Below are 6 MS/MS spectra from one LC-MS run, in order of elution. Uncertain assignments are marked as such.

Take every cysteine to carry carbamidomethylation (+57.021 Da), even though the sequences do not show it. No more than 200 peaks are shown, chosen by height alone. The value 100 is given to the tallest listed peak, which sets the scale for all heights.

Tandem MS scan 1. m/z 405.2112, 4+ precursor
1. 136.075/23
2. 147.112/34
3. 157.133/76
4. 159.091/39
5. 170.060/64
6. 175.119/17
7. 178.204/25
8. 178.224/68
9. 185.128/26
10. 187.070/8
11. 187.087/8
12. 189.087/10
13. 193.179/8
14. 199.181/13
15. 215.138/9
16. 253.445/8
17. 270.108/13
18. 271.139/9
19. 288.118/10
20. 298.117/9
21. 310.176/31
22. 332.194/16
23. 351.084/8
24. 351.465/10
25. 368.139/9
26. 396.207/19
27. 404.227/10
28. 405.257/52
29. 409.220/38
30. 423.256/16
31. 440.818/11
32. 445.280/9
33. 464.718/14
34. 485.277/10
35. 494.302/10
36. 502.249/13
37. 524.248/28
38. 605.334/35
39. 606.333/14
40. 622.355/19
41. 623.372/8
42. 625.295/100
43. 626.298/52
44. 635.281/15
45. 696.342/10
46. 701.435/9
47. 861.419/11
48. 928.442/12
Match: DTALTIAADK(+114.04)GHYK
Confidence: probable, 90%
Formula: C70H112N20O24
Backbone bonds with an ion: 5 of 13
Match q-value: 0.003
Peak assignments: 136.075 = imm Y | 147.112 = y1 | 189.087 = a2 | 270.108 = b3-H2O | 288.118 = b3 | 310.176 = y2 | 502.249 = b5 | 861.419 = y6

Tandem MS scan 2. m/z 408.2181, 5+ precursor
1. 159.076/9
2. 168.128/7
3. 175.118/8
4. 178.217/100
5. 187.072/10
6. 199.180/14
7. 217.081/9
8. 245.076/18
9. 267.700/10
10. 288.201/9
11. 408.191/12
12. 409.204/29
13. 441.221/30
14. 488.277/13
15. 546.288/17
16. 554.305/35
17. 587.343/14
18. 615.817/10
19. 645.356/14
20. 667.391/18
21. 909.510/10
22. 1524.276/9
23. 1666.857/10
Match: AADEIEK(+114.04)EKELLIHER
Confidence: possible, 45%
Could also be: AADEIEKEK(+114.04)ELLIHER (possible, 45%)
Same sequence; the site is what is uncertain.
From protein: Ubiquitin thioesterase otulin (OTULIN, Q96BN8)
Peak assignments, assuming the first: 175.118 = y1 | 441.221 = y3 | 554.305 = y4 | 667.391 = y5 | 909.510 = y7

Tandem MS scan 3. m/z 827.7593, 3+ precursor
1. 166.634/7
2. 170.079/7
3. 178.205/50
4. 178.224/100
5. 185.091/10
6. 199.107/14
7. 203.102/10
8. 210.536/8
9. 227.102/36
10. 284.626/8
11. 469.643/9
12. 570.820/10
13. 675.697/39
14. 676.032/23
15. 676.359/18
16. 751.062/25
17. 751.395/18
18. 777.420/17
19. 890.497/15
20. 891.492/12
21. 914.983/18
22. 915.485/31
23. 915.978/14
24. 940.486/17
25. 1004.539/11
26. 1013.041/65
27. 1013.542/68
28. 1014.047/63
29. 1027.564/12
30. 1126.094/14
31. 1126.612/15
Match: ETPEPVTK(+114.04)TEDIHLFQQQVK
Confidence: probable, 90%
Formula: C109H173N29O37
Backbone bonds with an ion: 7 of 19
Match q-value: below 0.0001
From protein: Uncharacterized protein C3orf38 (C3orf38, Q5JPI3)
Peak assignments: 203.102 = a2 | 570.820 = y9²⁺ | 751.062 = y18³⁺ | 751.395 = y18³⁺ isotope | 777.420 = y6 | 890.497 = y7 | 914.983 = y14²⁺ | 915.485 = y14²⁺ isotope | 915.978 = y14²⁺ 2nd isotope | 1004.539 = y16-NH3²⁺ | 1013.041 = y16²⁺ | 1013.542 = y16²⁺ isotope | 1014.047 = y16²⁺ 2nd isotope | 1027.564 = y8 | 1126.094 = y18²⁺

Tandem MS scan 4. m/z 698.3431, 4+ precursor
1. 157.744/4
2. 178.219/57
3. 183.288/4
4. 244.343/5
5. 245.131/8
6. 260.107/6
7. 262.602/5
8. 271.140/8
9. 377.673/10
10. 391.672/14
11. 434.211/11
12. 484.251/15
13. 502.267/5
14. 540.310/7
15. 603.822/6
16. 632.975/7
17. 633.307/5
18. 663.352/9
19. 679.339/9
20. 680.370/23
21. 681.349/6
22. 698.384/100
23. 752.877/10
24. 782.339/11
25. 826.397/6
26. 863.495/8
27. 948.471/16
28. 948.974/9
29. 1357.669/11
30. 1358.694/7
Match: AK(+114.04)NCGHIPFFFPTQGHDYVLAEK
Confidence: possible, 60%
Peak assignments: 391.672 = b6²⁺ | 679.339 = y12²⁺ | 752.877 = y13²⁺ | 782.339 = b6 | 826.397 = y14²⁺ | 948.471 = y16²⁺ | 948.974 = y16²⁺ isotope | 1357.669 = y12

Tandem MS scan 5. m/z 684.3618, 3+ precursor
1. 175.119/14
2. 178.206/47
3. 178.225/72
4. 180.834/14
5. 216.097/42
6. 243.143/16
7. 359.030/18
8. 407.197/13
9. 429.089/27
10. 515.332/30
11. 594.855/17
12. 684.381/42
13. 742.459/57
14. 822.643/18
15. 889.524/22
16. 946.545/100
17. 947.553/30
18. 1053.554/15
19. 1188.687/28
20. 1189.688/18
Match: SQEGSQFVK(+114.04)GFGGIGGILR
Confidence: probable, 90%
Formula: C90H143N27O28
Backbone bonds with an ion: 7 of 18
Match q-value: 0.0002
From protein: Eukaryotic peptide chain release factor subunit 1 (ETF1, P62495)
Peak assignments: 175.119 = y1 | 216.097 = b2 | 515.332 = y5 | 742.459 = y8 | 889.524 = y9 | 946.545 = y10 | 947.553 = y10 isotope | 1188.687 = y11 | 1189.688 = y11 isotope

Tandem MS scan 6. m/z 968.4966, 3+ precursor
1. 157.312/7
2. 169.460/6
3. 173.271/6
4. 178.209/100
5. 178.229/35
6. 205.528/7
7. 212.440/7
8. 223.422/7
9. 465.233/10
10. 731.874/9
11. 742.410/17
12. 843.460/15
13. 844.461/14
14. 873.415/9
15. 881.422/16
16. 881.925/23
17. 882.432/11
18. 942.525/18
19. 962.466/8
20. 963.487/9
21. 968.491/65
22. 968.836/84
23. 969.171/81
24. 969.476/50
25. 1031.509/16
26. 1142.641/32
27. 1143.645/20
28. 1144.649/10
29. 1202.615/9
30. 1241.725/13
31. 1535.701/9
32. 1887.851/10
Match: K(+114.04)QDEWIKFDDDKVSIVTPEDILR
Confidence: unlikely, 25%
Could also be: KQDEWIKFDDDK(+114.04)VSIVTPEDILR (unlikely, 20%); KQDEWIK(+114.04)FDDDKVSIVTPEDILR (unlikely, 10%)
Same sequence; the site is what is uncertain.
Peak assignments, assuming the first: 742.410 = y6 | 843.460 = y7 | 844.461 = y7 isotope | 881.422 = b13²⁺ | 881.925 = b13²⁺ isotope | 882.432 = b13²⁺ 2nd isotope | 942.525 = y8 | 968.491 = parent³⁺ | 1142.641 = y10 | 1143.645 = y10 isotope | 1144.649 = y10 2nd isotope | 1241.725 = y11

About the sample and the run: Species: Homo sapiens. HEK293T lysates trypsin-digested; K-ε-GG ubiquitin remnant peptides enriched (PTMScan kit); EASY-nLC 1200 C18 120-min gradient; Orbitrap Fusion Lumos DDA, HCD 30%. Sample details: strain: HEK293T; material: cells; genotype: mysterin ATPase mutant (K2426A/K2775A) overexpression; extract: K-ε-GG ubiquitin remnant peptide enrichment. Proteins were cut into peptides with trypsin. Instrument = Orbitrap Fusion Lumos; fragmentation = HCD.